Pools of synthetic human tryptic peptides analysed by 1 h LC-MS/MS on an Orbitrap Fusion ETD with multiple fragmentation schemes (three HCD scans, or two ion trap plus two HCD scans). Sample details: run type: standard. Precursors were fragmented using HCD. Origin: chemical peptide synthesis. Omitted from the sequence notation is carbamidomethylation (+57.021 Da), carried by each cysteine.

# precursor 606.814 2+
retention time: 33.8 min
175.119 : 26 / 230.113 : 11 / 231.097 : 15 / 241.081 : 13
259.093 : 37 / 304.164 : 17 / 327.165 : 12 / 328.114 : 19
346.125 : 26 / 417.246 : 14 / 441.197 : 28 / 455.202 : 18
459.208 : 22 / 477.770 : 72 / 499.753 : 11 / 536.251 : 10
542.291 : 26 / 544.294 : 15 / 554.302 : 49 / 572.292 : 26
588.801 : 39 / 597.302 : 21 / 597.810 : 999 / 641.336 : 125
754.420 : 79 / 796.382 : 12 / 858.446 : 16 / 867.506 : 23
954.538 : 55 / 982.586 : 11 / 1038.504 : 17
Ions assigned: 175.119 y1 +R | 304.164 y2 +E | 417.246 y3 +I | 554.302 y4 +H | 641.336 y5 +S | 754.420 y6 +L | 867.506 y7 +L | 954.538 y8 +S | 477.770 y8^2+ | 542.291 y9^2+ +E | 259.093 b2 +EE | 346.125 b3 +S | 459.208 b4 +L | 572.292 b5 +L | 796.382 b7 +SH | 1038.504 b9 +IE | 241.081 b2-H2O | 328.114 b3-H2O | 441.197 b4-H2O | 231.097 a2 | 544.294 a5 | 597.810 precursor-H2O^2+
Candidate sequences: {"EESLLSHIER": "secure"}
Modified residues: none; Precursor neutral mass: 1211.613 Da